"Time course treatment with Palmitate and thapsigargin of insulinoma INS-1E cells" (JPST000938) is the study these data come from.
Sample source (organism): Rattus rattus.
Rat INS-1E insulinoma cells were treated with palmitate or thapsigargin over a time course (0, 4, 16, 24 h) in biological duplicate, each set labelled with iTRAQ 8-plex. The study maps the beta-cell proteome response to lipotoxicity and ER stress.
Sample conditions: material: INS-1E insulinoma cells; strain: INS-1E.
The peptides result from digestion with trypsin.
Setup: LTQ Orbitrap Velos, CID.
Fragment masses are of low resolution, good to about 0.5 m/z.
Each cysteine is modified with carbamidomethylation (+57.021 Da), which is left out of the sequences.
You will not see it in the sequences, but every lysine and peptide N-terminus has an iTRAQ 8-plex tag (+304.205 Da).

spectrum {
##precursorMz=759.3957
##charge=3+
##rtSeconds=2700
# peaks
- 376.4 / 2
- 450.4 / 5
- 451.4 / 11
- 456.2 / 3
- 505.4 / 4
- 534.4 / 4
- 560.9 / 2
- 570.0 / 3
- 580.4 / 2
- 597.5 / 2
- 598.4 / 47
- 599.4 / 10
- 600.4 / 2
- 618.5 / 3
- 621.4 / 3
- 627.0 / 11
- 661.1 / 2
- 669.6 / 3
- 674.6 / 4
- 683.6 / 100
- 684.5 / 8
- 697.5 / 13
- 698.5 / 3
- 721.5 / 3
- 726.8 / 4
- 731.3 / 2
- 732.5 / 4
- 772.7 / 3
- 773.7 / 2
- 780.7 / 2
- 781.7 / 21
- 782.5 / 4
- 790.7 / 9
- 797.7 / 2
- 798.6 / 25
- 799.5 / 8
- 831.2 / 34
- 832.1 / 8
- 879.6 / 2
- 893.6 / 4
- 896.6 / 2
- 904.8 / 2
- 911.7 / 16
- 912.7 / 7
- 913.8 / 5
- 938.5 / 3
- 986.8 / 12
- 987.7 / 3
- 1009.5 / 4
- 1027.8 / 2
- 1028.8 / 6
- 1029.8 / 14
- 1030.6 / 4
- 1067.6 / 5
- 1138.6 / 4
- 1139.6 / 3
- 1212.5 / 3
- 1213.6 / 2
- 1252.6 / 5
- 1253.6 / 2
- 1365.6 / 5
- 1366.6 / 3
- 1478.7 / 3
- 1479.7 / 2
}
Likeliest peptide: AGDM(ox)ENAENILTVM(ox)K
Estimated confidence: 0.99
Mods: oxidation on M4 and oxidation on M14 | Molecular formula: C81[13C]14H162N24[15N]2O33S2 | Monoisotopic mass: 2275.1649 Da | Source protein: Leucine-rich PPR motif-containing protein, mitochondrial (Lrpprc, F1LM33) | Position in protein: 250-264 | Stretches of unproven order: G2-N6
Peak labels:
  376.4 b(1)
  451.4 y(1)
  505.4 b(7)++
  580.4 y(2)-H2O
  598.4 y(2)
  599.4 y(2) iso1
  627.0 b(9)++
  683.6 b(10)++
  697.5 y(3)
  698.5 y(3) iso1
  781.7 b(12)-H2O++
  790.7 b(12)++
  798.6 y(4)
  799.5 y(4) iso1
  831.2 b(13)-H2O++
  893.6 y(5)-H2O
  911.7 y(5)
  912.7 y(5) iso1
  938.5 b(6)
  1009.5 b(7)
  1138.6 b(8)
  1139.6 b(8) iso1
  1252.6 b(9)
  1253.6 b(9) iso1
  1365.6 b(10)
  1366.6 b(10) iso1
  1478.7 b(11)
  1479.7 b(11) iso1